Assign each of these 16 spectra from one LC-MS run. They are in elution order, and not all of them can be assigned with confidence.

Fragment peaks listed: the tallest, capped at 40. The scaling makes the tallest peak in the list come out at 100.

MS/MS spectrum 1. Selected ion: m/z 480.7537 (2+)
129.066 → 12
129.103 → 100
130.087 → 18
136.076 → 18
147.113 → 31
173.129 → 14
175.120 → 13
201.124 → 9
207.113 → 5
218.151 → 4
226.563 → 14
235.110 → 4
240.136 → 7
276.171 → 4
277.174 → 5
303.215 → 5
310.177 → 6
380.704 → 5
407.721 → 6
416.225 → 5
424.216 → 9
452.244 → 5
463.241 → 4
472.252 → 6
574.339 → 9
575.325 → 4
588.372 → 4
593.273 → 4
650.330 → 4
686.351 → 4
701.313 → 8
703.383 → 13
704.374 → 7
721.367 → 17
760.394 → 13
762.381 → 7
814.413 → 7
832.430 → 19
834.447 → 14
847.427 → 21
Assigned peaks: 147.113 y1+; 588.372 y5+; 452.244 y8++; 129.066 b2+; 701.313 b7+; 129.103 y1-H2O+; 130.087 y1-NH3+; 407.721 y7-H2O++
Best candidate: GAEDKEAIK
Certainty: 99%
Competing matches: none in contention

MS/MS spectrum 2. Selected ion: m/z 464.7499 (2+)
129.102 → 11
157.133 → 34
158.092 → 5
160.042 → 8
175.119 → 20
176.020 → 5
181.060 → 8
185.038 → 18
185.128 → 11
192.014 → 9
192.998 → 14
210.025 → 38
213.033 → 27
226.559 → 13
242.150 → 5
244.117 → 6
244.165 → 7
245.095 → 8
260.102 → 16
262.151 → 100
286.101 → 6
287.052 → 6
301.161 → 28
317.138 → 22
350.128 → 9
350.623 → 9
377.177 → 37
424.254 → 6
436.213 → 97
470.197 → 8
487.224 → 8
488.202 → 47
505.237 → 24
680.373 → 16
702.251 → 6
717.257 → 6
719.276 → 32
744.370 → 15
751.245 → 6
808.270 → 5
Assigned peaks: 244.165 y2+; 744.370 y7+; 185.128 b2+; 242.150 b3+; 129.102 y1-H2O+; 424.254 y4-CH4SO+; 680.373 y7-CH4SO+; 157.133 a2+
Best candidate: ALGAQPM(ox)PK
Certainty: 25%
Competing matches: none in contention

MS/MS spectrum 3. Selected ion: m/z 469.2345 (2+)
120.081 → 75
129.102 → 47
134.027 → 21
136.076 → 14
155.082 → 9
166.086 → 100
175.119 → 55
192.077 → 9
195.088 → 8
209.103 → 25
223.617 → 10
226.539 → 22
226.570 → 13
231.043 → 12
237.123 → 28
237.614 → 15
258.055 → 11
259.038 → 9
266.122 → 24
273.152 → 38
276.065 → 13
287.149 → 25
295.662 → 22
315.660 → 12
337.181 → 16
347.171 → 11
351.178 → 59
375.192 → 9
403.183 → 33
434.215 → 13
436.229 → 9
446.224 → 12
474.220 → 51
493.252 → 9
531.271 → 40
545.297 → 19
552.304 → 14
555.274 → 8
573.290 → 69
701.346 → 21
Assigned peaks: 166.086 y1+; 237.123 y2+; 209.103 b2+; 266.122 b3+; 403.183 b4+; 474.220 b5+; 237.614 b5++; 573.290 b6+; 287.149 b6++; 701.346 b7+; 351.178 b7++; 347.171 y3-H2O+; 555.274 b6-H2O+; 375.192 a4+; 446.224 a5+; 545.297 a6+; 195.088 int. HG; 436.229 int. HAVQ; 120.081 Imm-F
Best candidate: AHGHAVQAF
Certainty: 99%
Competing matches: none in contention

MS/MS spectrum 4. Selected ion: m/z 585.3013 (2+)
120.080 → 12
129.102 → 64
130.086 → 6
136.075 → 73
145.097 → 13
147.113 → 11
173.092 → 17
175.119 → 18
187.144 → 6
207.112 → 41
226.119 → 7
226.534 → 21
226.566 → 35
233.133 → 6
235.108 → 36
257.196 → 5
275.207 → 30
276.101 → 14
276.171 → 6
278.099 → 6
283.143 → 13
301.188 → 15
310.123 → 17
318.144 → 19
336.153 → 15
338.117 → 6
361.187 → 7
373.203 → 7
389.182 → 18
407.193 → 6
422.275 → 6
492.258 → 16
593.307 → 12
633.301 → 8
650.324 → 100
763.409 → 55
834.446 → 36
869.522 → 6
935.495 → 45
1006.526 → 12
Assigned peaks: 175.119 y1+; 492.258 y4+; 593.307 y5+; 650.324 y6+; 763.409 y7+; 834.446 y8+; 935.495 y9+; 1006.526 y10+; 235.108 b2+; 336.153 b3+; 407.193 b4+; 633.301 y6-NH3+; 373.203 y7-H2O++; 318.144 b3-H2O+; 389.182 b4-H2O+; 207.112 a2+; 145.097 int. AT-CO; 173.092 int. AT; 136.075 Imm-Y
Best candidate: YATAIGTGPYR
Certainty: 99%
Competing matches: none in contention

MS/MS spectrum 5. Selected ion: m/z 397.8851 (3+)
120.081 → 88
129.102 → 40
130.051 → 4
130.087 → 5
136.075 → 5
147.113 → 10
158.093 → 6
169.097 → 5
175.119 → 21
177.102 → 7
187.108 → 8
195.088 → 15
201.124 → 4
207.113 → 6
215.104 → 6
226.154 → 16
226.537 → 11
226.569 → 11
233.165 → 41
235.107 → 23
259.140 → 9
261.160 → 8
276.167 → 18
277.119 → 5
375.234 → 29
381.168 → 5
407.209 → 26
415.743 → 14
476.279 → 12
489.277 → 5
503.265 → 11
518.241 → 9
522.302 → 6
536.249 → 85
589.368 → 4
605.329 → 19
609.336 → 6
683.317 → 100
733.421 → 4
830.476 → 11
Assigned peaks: 147.113 y1+; 605.329 y5+; 733.421 y6+; 830.476 y7+; 415.743 y7++; 489.277 y8++; 215.104 b2+; 129.102 y1-H2O+; 130.087 y1-NH3+; 187.108 a2+; 120.081 Imm-F; 136.075 Imm-Y
Best candidate: VDFPKPTPYK
Certainty: 90%
Competing matches: none in contention

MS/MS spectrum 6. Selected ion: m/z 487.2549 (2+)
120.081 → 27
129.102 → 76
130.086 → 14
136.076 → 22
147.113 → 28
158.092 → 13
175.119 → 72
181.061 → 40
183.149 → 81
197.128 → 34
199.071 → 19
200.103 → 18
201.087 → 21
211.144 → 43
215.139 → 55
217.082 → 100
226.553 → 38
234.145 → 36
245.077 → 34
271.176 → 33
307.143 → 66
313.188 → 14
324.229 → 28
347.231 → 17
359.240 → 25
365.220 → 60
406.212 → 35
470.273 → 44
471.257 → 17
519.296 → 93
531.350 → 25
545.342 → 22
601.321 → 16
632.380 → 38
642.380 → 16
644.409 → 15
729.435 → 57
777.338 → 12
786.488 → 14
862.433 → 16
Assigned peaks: 147.113 y1+; 307.143 y2+; 406.212 y3+; 519.296 y4+; 632.380 y5+; 729.435 y6+; 365.220 y6++; 245.077 b2+; 129.102 y1-H2O+; 130.086 y1-NH3+; 217.082 a2+; 324.229 int. PIL
Best candidate: DEPILVC(cam)K
Certainty: 99%
Competing matches: none in contention

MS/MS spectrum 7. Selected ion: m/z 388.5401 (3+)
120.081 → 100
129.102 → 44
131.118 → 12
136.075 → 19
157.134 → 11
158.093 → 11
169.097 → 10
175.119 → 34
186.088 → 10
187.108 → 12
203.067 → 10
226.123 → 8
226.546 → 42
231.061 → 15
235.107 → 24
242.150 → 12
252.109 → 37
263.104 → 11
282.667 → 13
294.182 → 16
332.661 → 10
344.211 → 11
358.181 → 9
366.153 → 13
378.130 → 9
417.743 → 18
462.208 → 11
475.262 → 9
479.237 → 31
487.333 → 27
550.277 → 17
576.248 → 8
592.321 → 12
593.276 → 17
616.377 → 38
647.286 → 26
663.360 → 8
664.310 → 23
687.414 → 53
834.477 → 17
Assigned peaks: 175.119 y1+; 487.333 y4+; 616.377 y5+; 687.414 y6+; 344.211 y6++; 834.477 y7+; 417.743 y7++; 475.262 y8++; 158.093 y1-NH3+; 187.108 a2+; 203.067 int. DD-CO; 231.061 int. DD; 235.107 int. DF-CO; 263.104 int. DF; 378.130 int. DDF; 120.081 Imm-F
Best candidate: VDDFAEALKR
Certainty: 99%
Competing matches: none in contention

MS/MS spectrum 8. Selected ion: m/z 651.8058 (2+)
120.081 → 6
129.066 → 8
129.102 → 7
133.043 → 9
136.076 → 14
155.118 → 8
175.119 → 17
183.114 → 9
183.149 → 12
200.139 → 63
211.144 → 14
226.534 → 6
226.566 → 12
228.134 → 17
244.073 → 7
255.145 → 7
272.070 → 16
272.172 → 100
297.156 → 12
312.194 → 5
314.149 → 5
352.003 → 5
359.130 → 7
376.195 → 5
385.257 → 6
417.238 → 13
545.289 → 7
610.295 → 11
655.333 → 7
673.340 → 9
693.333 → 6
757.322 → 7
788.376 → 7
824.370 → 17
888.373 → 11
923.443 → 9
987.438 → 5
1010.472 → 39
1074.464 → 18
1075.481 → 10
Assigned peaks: 175.119 y1+; 376.195 y3+; 610.295 y5+; 757.322 y6+; 888.373 y7+; 987.438 y8+; 1074.464 y9+; 228.134 b2+; 693.333 y6-CH4SO+; 824.370 y7-CH4SO+; 923.443 y8-CH4SO+; 1010.472 y9-CH4SO+; 297.156 b3-H2O+; 200.139 a2+; 136.076 Imm-Y
Best candidate: NISVMM(ox)AYSNR selected as M+1
Certainty: 90%
Competing matches: NISVM(ox)MAYSNR selected as M+1 (prob. 10%)
The peaks do not settle the modification site.

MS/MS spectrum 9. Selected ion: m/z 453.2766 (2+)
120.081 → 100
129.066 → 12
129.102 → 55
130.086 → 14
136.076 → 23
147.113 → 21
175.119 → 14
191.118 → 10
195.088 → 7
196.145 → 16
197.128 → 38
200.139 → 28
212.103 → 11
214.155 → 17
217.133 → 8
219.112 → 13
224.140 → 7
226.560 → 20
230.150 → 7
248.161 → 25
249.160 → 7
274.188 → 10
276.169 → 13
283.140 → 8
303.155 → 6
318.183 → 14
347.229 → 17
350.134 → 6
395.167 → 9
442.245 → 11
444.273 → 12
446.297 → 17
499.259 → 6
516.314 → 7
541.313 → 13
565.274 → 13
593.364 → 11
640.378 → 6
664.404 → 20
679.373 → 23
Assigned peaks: 147.113 y1+; 248.161 y2+; 347.229 y3+; 446.297 y4+; 593.364 y5+; 664.404 y6+; 129.102 y1-H2O+; 130.086 y1-NH3+; 230.150 y2-H2O+; 224.140 b2-H2O+; 442.245 b4-H2O+; 541.313 b5-H2O+; 640.378 b6-H2O+; 214.155 a2+; 444.273 prec-H2O++; 191.118 int. AF-CO; 219.112 int. AF; 318.183 int. AFV; 120.081 Imm-F
Best candidate: QIAFVVTK
Certainty: 99%
Competing matches: none in contention

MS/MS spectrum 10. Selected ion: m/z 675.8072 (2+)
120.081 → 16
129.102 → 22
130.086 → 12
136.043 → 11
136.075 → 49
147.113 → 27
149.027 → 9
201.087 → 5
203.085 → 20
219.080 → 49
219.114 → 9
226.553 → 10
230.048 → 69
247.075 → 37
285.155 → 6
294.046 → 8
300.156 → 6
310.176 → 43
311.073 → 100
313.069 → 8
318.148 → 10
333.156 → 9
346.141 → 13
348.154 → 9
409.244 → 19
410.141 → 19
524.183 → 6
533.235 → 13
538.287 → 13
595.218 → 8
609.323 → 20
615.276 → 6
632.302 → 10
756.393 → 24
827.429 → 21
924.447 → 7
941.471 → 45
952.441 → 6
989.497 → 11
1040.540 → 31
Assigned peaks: 147.113 y1+; 310.176 y2+; 409.244 y3+; 538.287 y4+; 609.323 y5+; 756.393 y6+; 827.429 y7+; 941.471 y8+; 1040.540 y9+; 311.073 b2+; 410.141 b3+; 524.183 b4+; 595.218 b5+; 129.102 y1-H2O+; 130.086 y1-NH3+; 924.447 y8-NH3+; 247.075 b2-CH4SO+; 346.141 b3-CH4SO+; 201.087 int. AE; 219.114 int. AF; 285.155 int. VNA; 300.156 int. AEV; 333.156 int. NAF; 348.154 int. FAE; 120.081 Imm-F; 136.075 Imm-Y
Best candidate: M(ox)M(diox)VNAFAEVYK
Certainty: 90%
Competing matches: none in contention

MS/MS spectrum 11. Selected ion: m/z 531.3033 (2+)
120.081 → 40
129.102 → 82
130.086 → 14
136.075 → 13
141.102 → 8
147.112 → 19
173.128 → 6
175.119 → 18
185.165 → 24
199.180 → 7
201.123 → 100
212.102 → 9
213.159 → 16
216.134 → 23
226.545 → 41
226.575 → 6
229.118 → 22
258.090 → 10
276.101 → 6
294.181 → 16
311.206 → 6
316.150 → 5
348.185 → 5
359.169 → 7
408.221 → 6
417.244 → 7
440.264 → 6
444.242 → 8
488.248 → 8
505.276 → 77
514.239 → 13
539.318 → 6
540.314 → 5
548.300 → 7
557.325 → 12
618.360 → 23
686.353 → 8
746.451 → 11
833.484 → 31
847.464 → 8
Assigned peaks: 147.112 y1+; 294.181 y2+; 408.221 y3+; 505.276 y4+; 618.360 y5+; 746.451 y6+; 833.484 y7+; 417.244 y7++; 229.118 b2+; 316.150 b3+; 444.242 b4+; 557.325 b5+; 129.102 y1-H2O+; 130.086 y1-NH3+; 488.248 y4-NH3+; 539.318 b5-H2O+; 201.123 a2+; 212.102 int. PN; 216.134 int. SK; 359.169 int. PNF; 120.081 Imm-F
Best candidate: DLSKIPNFK
Certainty: 99%
Competing matches: none in contention

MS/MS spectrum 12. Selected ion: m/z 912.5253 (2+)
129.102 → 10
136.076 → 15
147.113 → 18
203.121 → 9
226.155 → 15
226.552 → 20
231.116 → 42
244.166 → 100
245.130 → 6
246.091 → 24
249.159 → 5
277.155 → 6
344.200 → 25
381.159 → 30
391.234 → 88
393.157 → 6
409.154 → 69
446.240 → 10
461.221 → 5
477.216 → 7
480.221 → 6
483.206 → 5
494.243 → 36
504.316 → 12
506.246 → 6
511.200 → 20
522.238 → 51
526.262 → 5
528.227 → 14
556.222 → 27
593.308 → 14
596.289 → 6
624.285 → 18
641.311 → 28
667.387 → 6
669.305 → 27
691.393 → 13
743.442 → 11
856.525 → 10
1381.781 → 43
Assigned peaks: 147.113 y1+; 743.442 y8+; 856.525 y9+; 1381.781 y15+; 691.393 y15++; 231.116 b2+; 344.200 b3+; 129.102 y1-H2O+; 203.121 a2+
Best candidate: VMIVPGSANVIGGQGAIIK
Certainty: 90%
Competing matches: none in contention

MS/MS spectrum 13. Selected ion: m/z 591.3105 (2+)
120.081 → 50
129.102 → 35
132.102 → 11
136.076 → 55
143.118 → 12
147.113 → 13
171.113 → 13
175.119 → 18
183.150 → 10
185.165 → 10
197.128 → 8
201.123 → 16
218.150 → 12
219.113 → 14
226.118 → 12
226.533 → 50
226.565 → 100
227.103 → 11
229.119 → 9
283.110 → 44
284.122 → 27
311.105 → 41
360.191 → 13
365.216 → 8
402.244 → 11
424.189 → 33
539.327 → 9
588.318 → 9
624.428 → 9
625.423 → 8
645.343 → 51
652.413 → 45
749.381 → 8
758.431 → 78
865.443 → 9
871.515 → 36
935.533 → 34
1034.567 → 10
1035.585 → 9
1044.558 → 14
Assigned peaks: 175.119 y1+; 402.244 y4+; 588.318 y5+; 645.343 y6+; 758.431 y7+; 871.515 y8+; 1034.567 y9+; 311.105 b2+; 424.189 b3+; 360.191 b3-CH4SO+; 283.110 a2+; 143.118 int. LG-CO; 171.113 int. LG; 136.076 Imm-Y
Best candidate: M(ox)YILGWGIGR
Certainty: 99%
Competing matches: none in contention

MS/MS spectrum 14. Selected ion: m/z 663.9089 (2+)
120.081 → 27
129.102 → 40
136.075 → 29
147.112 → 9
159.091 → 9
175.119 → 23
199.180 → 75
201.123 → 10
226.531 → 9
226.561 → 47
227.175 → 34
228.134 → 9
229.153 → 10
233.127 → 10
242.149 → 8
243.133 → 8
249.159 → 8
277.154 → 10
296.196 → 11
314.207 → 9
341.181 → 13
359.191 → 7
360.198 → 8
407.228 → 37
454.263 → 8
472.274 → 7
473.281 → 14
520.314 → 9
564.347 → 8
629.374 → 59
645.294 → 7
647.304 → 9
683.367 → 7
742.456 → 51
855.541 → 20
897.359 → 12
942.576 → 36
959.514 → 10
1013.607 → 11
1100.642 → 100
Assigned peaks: 175.119 y1+; 360.198 y3+; 473.281 y4+; 629.374 y6+; 742.456 y7+; 855.541 y8+; 942.576 y9+; 1013.607 y10+; 1100.642 y11+; 227.175 b2+; 314.207 b3+; 472.274 b5+; 296.196 b3-H2O+; 454.263 b5-H2O+; 199.180 a2+; 201.123 int. IS; 359.191 int. ISAS
Best candidate: LISASLIGVIGQR
Certainty: 99%
Competing matches: none in contention

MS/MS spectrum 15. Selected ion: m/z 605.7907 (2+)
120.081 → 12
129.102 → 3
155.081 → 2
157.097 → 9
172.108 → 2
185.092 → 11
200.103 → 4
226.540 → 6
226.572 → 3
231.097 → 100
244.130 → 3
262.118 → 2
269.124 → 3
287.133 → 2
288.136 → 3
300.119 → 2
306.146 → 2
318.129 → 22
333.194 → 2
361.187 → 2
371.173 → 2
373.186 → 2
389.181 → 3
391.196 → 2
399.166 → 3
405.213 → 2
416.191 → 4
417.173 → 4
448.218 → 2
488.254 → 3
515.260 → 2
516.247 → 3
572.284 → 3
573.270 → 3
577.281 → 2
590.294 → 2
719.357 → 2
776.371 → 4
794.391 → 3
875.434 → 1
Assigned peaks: 231.097 y2+; 318.129 y3+; 200.103 b2+; 287.133 b3+; 590.294 b6+; 300.119 y3-H2O+; 269.124 b3-H2O+; 416.191 b4-H2O+; 417.173 b4-NH3+; 515.260 b5-H2O+; 516.247 b5-NH3+; 572.284 b6-H2O+; 573.270 b6-NH3+; 719.357 b7-H2O+; 776.371 b8-H2O+; 875.434 b9-H2O+; 172.108 a2+; 129.102 int. VG-CO; 157.097 int. VG; 185.092 int. SP; 244.130 int. GVS; 262.118 int. GFG; 288.136 int. ASF-H2O; 306.146 int. ASF; 361.187 int. VGFG; 391.196 int. SFVG; 405.213 int. ASFV; 120.081 Imm-F
Best candidate: QASFVGFGVSPD
Certainty: 99%
Competing matches: none in contention

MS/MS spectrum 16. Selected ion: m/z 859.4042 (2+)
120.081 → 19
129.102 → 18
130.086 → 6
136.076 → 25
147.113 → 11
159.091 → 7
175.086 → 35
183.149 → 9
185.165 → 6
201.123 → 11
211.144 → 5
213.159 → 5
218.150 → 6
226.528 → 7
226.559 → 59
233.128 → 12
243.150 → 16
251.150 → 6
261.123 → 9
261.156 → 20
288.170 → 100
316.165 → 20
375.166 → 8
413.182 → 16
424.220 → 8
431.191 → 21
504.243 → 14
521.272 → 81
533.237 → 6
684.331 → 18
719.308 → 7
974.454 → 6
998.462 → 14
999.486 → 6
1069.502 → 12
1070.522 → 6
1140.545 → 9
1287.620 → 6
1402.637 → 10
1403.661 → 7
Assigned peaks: 147.113 y1+; 261.156 y2+; 424.220 y3+; 521.272 y4+; 684.331 y5+; 998.462 y8+; 1069.502 y9+; 1140.545 y10+; 1287.620 y11+; 1402.637 y12+; 316.165 b2+; 431.191 b3+; 129.102 y1-H2O+; 130.086 y1-NH3+; 504.243 y4-NH3+; 413.182 b3-H2O+; 175.086 a1+; 288.170 a2+; 233.128 int. YP-CO; 261.123 int. YP; 375.166 int. PYN; 120.081 Imm-F; 136.076 Imm-Y; 159.091 Imm-W
Best candidate: W(ox)IDFAAGAWYPYNK
Certainty: 75%
Competing matches: none in contention

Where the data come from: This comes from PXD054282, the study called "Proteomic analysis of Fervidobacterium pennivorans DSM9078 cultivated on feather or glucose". Material from Fervidobacterium pennivorans DSM 9078 was analysed. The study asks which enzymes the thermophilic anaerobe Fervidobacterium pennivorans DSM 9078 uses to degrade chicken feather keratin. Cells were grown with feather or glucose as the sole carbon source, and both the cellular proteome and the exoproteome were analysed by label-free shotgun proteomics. Recorded for this sample: strain: DSM 9078; genome: CP003260. Digestion: trypsin. Instrument for these spectra: Orbitrap Exploris 480.